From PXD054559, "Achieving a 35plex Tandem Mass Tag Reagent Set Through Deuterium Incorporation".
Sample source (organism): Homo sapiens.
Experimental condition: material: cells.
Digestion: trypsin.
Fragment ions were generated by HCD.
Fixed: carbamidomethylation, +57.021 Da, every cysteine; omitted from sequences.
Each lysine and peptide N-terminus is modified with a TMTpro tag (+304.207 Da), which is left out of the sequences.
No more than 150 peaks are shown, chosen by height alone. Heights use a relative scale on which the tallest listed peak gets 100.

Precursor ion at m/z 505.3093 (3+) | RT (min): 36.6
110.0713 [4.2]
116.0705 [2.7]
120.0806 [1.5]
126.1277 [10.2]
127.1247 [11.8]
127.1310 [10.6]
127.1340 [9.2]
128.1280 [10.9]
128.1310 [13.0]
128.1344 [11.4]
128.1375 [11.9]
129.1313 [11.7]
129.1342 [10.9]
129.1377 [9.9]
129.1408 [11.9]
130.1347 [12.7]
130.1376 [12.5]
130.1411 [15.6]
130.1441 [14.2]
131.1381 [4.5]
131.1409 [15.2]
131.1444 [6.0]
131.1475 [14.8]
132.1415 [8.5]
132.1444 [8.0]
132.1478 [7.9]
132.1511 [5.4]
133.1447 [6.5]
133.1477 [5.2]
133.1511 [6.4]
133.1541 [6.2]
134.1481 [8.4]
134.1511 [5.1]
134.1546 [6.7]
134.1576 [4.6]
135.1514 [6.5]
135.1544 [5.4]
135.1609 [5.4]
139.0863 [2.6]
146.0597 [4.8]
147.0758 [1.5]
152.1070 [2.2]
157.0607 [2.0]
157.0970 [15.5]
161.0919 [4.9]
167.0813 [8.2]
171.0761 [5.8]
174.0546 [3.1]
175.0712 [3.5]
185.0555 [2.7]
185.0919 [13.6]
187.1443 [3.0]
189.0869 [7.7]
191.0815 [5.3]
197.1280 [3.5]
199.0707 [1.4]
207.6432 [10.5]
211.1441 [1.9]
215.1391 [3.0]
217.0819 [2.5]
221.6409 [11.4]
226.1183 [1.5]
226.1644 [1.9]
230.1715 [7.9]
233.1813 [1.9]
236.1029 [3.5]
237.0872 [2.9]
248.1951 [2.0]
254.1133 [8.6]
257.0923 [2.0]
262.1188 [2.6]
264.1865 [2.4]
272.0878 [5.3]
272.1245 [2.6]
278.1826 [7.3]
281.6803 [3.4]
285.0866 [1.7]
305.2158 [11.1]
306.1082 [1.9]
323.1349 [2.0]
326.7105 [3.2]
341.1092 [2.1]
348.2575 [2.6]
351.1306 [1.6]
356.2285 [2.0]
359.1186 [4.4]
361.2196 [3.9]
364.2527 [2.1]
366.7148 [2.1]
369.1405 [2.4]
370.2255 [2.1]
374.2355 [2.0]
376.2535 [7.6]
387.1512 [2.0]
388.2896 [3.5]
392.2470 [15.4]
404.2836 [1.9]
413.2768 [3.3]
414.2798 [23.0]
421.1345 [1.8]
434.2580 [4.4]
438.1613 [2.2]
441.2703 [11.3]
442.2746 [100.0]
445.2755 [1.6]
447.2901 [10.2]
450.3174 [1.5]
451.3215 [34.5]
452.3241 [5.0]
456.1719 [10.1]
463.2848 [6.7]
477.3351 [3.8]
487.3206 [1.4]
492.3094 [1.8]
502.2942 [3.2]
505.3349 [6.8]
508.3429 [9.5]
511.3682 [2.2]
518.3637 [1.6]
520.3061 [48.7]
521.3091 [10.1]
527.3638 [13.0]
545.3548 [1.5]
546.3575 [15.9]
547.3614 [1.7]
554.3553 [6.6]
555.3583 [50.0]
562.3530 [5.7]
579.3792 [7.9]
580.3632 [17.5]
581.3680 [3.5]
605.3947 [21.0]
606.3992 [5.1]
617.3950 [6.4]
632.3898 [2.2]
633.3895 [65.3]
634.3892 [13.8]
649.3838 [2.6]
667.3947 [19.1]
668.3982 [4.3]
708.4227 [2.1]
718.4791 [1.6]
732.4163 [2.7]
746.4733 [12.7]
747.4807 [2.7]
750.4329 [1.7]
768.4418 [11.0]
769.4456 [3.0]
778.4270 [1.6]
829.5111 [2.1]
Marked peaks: 451.3215 y1 +K; 226.1644 y1++; 580.3632 y2 +E; 667.3947 y3 +S; 768.4418 y4 +T; 441.2703 y5++ +L; 376.2535 b1 +A; 463.2848 b2 +S; 520.3061 b3 +G; 633.3895 b4 +I; 746.4733 b5 +L; 562.3530 y2-H2O; 281.6803 y2-H2O++; 649.3838 y3-H2O; 750.4329 y4-H2O; 445.2755 b2-H2O; 502.2942 b3-H2O; 829.5111 b6-H2O; 348.2575 a1; 492.3094 a3; 605.3947 a4; 718.4791 a5; 305.2158 whole tag; 126.1277 reporter ion; 127.1247 reporter ion; 127.1310 reporter ion; 127.1340 reporter ion; 128.1280 reporter ion; 128.1310 reporter ion; 128.1344 reporter ion; 128.1375 reporter ion; 129.1313 reporter ion; 129.1342 reporter ion; 129.1377 reporter ion; 129.1408 reporter ion; 130.1347 reporter ion; 130.1376 reporter ion; 130.1411 reporter ion; 130.1441 reporter ion; 131.1381 reporter ion; 131.1409 reporter ion; 131.1444 reporter ion; 131.1475 reporter ion; 132.1415 reporter ion; 132.1444 reporter ion; 132.1478 reporter ion; 132.1511 reporter ion; 133.1447 reporter ion; 133.1477 reporter ion; 133.1511 reporter ion; 133.1541 reporter ion; 134.1481 reporter ion; 134.1511 reporter ion; 134.1546 reporter ion; 134.1576 reporter ion; 135.1514 reporter ion; 135.1544 reporter ion; 135.1609 reporter ion; 452.3241 y1 iso1; 521.3091 b3 iso1; 581.3680 y2 iso1; 606.3992 a4 iso1; 634.3892 b4 iso1; 668.3982 y3 iso1; 747.4807 b5 iso1; 769.4456 y4 iso1
Likeliest peptide: ASGILTSEK [0.99]
Modified residues: only the fixed ones | Share of listed intensity explained: 56% | Bond coverage: 8 of 8 | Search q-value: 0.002 | Source protein: Centrosomal protein of 290 kDa (CEP290, O15078) | Taxon: Homo sapiens | Neutral mass: 1512.906 Da | Order not fixed by the main ion series: none